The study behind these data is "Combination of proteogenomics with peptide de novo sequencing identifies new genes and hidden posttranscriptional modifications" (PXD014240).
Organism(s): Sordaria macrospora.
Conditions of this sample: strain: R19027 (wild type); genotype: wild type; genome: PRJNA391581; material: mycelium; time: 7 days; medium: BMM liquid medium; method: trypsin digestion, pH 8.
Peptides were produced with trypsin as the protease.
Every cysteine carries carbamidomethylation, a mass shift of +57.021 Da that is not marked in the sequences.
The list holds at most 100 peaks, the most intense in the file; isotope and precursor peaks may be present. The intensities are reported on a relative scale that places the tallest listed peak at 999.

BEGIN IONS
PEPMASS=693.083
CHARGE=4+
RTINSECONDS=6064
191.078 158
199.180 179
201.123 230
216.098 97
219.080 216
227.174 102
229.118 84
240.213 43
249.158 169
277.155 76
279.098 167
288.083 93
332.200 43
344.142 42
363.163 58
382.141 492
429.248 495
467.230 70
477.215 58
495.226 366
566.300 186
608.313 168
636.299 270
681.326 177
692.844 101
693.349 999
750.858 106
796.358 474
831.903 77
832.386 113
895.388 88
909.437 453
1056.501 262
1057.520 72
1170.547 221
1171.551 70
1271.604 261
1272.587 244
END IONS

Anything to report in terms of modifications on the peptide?
No modifications to list.

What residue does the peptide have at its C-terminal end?
Lysine, i.e. K.

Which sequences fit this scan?
SMYIIIDDGVYDITNFLDDHPGGAK
How sure: 0.99

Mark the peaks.
199.180: internal II-28, 201.123: y2-17, 216.098: internal TN, 219.080: b2, 227.174: internal II, 229.118: internal ID, 249.158: internal YI-28, 277.155: internal YI, 279.098: internal YD, 288.083: internal DDG, 344.142: internal IDD, 363.163: internal TNF, 382.141: b3, 429.248: y5, 467.230: a4, 477.215: b4-18, 495.226: b4, 566.300: y6, 608.313: b5, 636.299: y12^2, 681.326: y7, 796.358: y8, 831.903: y15^2, 909.437: y9, 1056.501: y10, 1170.547: y11, 1171.551: y11 isotope, 1271.604: y12

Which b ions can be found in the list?
b2, b3, b4 and b5.

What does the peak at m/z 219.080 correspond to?
The ion b2 accounts for m/z 219.080: the first 2 residues (SM), charge 1+.

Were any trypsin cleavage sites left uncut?
No site was missed.